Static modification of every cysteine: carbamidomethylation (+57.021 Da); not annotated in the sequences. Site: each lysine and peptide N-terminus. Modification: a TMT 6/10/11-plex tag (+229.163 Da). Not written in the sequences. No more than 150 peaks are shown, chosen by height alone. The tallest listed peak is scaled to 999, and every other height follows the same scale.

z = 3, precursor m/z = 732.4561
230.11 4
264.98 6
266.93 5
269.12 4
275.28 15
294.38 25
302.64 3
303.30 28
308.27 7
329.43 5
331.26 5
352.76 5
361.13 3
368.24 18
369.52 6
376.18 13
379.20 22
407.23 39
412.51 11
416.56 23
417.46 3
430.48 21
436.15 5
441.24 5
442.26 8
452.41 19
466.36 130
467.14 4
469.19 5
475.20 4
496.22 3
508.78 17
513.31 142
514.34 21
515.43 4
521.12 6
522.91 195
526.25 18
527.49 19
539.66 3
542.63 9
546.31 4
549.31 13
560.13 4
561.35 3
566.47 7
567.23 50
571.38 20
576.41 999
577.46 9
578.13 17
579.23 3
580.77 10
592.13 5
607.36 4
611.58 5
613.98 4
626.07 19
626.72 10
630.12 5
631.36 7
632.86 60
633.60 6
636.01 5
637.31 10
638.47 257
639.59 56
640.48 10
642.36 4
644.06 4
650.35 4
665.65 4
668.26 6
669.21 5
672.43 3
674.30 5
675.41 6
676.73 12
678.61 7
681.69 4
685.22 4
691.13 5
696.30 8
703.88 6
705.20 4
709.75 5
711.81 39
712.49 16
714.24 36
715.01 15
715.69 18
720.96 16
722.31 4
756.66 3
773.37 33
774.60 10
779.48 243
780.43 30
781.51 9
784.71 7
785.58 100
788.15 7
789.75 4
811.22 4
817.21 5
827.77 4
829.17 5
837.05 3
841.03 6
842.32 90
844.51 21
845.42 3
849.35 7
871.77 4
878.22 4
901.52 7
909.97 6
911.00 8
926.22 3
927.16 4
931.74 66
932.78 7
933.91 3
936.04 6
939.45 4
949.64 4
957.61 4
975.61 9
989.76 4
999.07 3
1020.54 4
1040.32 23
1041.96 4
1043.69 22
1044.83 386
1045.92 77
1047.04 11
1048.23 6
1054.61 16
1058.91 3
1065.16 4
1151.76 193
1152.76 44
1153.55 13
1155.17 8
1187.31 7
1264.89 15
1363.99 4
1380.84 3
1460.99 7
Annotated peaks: 576.41 = y11^2; 1044.83 = b8; 638.47 = b4; 779.48 = y15^2; 522.91 = b8^2; 1151.76 = y11; 513.31 = y5; 466.36 = b7^2; 785.58 = b13^2; 842.32 = b14^2; 1045.92 = b8+i; 931.74 = b7; 632.86 = y12^2; 639.59 = b4+i; 1152.76 = y11+i; 773.37 = y7; 416.56 = y4; 844.51 = y8; 514.34 = y5+i; 571.38 = b9^2; 932.78 = b7+i; 845.42 = y8+i; 417.46 = y4+i
Candidate: VIPVPPVIPPLAFLPSPGR - 0.99
Mods: only the fixed ones; Precursor mass error: +0.9 ppm; Cleavages seen: 9 of 18; Protein match: NAD(+) synthase (glutamine-hydrolyzing) (PAPYR_5940, A0ABQ8UGK2); Species: Paratrimastix pyriformis; Order not fixed by the main ion series: V1-V4, P5-V7, P10-L11, S16-R19

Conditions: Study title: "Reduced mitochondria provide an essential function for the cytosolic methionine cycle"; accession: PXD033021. The sample originates from Paratrimastix pyriformis. Conditions of this sample: material: cells; tmt channels: differential centrifugation subcellular fractions (LOPIT). The proteins had been digested by trypsin. Recorded with CID fragmentation (instrument: Orbitrap Fusion). Low-resolution MS/MS; allow 0.5 m/z on fragment masses.